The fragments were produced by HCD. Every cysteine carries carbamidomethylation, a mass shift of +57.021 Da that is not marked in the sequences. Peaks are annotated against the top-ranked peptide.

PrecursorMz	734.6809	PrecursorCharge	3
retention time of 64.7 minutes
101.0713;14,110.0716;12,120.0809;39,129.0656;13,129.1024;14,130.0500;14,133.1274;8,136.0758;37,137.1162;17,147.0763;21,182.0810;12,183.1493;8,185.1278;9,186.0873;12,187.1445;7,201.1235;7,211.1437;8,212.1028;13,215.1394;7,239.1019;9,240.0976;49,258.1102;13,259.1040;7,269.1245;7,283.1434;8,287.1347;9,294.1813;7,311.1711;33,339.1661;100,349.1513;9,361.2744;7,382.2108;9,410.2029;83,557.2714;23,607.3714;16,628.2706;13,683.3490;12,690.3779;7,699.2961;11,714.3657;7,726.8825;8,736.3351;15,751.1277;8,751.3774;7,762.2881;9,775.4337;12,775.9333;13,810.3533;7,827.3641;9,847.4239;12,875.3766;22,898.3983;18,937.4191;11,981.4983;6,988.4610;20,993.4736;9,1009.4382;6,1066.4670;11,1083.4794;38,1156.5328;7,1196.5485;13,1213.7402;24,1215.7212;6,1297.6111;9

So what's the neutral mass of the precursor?
Mass (neutral) 2201.021 Da, computed as (m/z − 1.00728) × 3.

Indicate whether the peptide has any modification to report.
Yes, it bears cyclisation to pyroglutamate on the N-terminus.

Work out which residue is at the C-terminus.
It is glutamine (Q).

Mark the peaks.
147.0763 → y(1)
628.2706 → y(5)
827.3641 → y(7)
898.3983 → y(8)
1083.4794 → y(10)
1297.6111 → y(12)
240.0976 → b(2)
339.1661 → b(3)
410.2029 → b(4)
557.2714 → b(5)
129.0656 → y(1)-H2O
130.0500 → y(1)-NH3
258.1102 → y(2)-H2O
1009.4382 → y(9)-NH3
212.1028 → a(2)
311.1711 → a(3)
382.2108 → a(4)
186.0873 → internal GQ
187.1445 → internal TL-CO
215.1394 → internal TL
269.1245 → internal GQT-H2O
287.1347 → internal GQT
349.1513 → internal YGQ
101.0713 → immonium Q
110.0716 → immonium H
120.0809 → immonium F
136.0758 → immonium Y

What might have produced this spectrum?
[Gln->pyro-Glu]-QQVAFYGQTLGQAQAHSQEQ [very strong]